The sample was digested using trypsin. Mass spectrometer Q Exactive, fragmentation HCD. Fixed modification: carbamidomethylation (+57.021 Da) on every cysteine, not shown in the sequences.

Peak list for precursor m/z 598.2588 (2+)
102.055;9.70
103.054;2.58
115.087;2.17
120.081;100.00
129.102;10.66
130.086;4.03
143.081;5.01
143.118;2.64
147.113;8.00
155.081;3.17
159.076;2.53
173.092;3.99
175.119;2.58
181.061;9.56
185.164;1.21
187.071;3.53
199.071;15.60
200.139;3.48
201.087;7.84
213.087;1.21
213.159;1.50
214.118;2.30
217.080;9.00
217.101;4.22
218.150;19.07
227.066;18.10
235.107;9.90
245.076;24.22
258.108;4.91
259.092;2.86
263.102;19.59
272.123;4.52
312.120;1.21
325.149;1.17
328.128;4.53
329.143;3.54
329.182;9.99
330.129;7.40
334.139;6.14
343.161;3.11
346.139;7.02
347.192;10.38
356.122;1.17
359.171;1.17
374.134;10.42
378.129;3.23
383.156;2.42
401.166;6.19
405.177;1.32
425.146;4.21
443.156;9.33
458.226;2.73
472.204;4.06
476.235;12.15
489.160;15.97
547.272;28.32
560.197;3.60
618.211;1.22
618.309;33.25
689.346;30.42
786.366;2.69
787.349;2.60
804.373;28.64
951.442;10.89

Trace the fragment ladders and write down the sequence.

The uncharged mass of the precursor at m/z 598.2588 (2+) is 1194.503 Da.

Reading the y ions from the C-terminus, with water plus a proton (19.018) as the start:
y1 147.113: +128.095 = K
y2 218.150: +71.037 = A
y3 347.192: +129.042 = E
y4 476.235: +129.043 = E
y5 547.272: +71.037 = A
y6 618.309: +71.037 = A
y7 689.346: +71.037 = A
y8 804.373: +115.027 = D
y9 951.442: +147.069 = F
Beyond the last y ion, up to the whole peptide (MH+): 244.07 = a gap consistent with D + E, or M(+15.99) + P

These steps get as far as [gap 244.07]FDAAAEEAK, leaving the gaps open.

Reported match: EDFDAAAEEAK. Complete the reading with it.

Gap 244.07 -> ED (244.070)
The whole peptide comes to 1194.504 Da, against 1194.503 measured.

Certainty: confident, 99%
Interpreted peaks: a1+ = 102.055; internal AA-CO = 115.087; Imm-F = 120.081; y1-H2O+ = 129.102; y1-NH3+ = 130.086; internal AA = 143.081; y1+ = 147.113; internal DA-CO = 159.076; internal AE-CO = 173.092; internal DA = 187.071; y2-H2O+ = 200.139; internal AE = 201.087; internal AAA = 214.118; a2+ = 217.080; y2+ = 218.150; b2-H2O+ = 227.066; internal DF-CO = 235.107; b2+ = 245.076; internal DAA = 258.108; internal EE = 259.092; internal DF = 263.102; internal AAE = 272.123; internal AEE-H2O = 312.120; internal DAAA = 329.143; y3-H2O+ = 329.182; internal AEE = 330.129; internal FDA = 334.139; internal AAAE = 343.161; y3+ = 347.192; b3-H2O+ = 374.134; internal DFD = 378.129; internal AAEE = 401.166; internal FDAA = 405.177; y4-H2O+ = 458.226; y4+ = 476.235; b4-H2O+ = 489.160; y5+ = 547.272; b5-H2O+ = 560.197; y6+ = 618.309; y7+ = 689.346; y8-H2O+ = 786.366; y8-NH3+ = 787.349; y8+ = 804.373; y9+ = 951.442